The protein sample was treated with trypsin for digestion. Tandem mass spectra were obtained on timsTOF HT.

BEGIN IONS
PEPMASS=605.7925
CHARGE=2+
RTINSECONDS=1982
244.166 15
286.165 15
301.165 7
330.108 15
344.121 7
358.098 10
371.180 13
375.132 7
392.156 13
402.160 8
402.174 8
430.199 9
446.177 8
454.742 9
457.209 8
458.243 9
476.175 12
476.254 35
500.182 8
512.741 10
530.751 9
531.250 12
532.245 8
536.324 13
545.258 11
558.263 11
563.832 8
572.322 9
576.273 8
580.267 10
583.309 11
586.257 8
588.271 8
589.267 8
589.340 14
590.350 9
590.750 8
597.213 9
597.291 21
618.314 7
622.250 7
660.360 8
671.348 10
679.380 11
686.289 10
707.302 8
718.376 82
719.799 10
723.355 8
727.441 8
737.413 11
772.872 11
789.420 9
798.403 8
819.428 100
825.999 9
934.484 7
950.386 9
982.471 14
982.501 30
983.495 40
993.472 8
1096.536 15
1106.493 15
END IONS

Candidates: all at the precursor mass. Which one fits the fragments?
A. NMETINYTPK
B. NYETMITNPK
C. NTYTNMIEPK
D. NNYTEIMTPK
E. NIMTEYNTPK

Chosen: D (NNYTEIMTPK).

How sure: confident, 99%
Assigned peaks: 244.166 = y2, 286.165 = y5-H2O++, 375.132 = b3-NH3, 392.156 = b3, 458.243 = y4-H2O, 476.175 = b4-NH3, 476.254 = y4, 589.340 = y5, 622.250 = b5, 718.376 = y6, 819.428 = y7, 950.386 = b8-NH3, 982.501 = y8, 1096.536 = y9